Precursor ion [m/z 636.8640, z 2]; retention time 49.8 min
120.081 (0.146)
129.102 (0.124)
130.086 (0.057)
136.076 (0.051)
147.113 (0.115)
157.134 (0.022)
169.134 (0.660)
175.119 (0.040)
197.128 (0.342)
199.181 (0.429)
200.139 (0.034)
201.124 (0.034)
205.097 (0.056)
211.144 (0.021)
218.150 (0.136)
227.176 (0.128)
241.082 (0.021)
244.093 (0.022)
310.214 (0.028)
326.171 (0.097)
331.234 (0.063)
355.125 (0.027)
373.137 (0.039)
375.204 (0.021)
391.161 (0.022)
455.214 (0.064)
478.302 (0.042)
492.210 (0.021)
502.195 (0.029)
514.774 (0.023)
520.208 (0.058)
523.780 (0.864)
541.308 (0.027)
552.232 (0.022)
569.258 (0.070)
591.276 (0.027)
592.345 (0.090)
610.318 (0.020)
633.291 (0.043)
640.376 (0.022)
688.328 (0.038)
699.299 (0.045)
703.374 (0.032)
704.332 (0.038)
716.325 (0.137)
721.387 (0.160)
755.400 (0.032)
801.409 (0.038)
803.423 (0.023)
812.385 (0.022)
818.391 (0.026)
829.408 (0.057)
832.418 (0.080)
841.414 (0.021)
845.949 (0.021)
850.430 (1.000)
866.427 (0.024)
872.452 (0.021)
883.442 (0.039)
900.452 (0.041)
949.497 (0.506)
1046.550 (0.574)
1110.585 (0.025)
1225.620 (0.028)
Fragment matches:
* 147.113 = y1 +K
* 218.150 = y2 +A
* 331.234 = y3 +L
* 478.302 = y4 +F
* 592.345 = y5 +N
* 721.387 = y6 +E
* 850.430 = y7 +E
* 949.497 = y8 +V
* 1046.550 = y9 +P
* 523.780 = y9^2+
* 227.176 = b2 +LL
* 129.102 = y1-18
* 130.086 = y1-17
* 200.139 = y2-18
* 201.124 = y2-17
* 703.374 = y6-18
* 832.418 = y7-18
* 514.774 = y9-18^2+
* 199.181 = a2
* 169.134 = PV-28 internal
* 197.128 = PV internal
* 211.144 = LP internal
* 244.093 = EN internal
* 310.214 = LPV internal
* 326.171 = PVE internal
* 355.125 = EEN-18 internal
* 373.137 = EEN internal
* 375.204 = NFL internal
* 391.161 = ENF internal
* 455.214 = PVEE internal
* 569.258 = PVEEN internal
* 716.325 = PVEENF internal
* 120.081 = F immonium
Potential peptides:
  LLPVEENFLAK (99%)
Modified residues: none
Molecular formula: C60H97N13O17
Theoretical neutral mass: 1271.7125 Da
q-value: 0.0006

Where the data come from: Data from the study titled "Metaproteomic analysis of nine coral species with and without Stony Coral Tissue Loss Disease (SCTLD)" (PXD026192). Conditions of this sample: organism: Dichocoenia stokesii; material: coral nubbin (tissue with skeleton). Protease for the digest: trypsin. What were the spectra measured on? Orbitrap Fusion Lumos.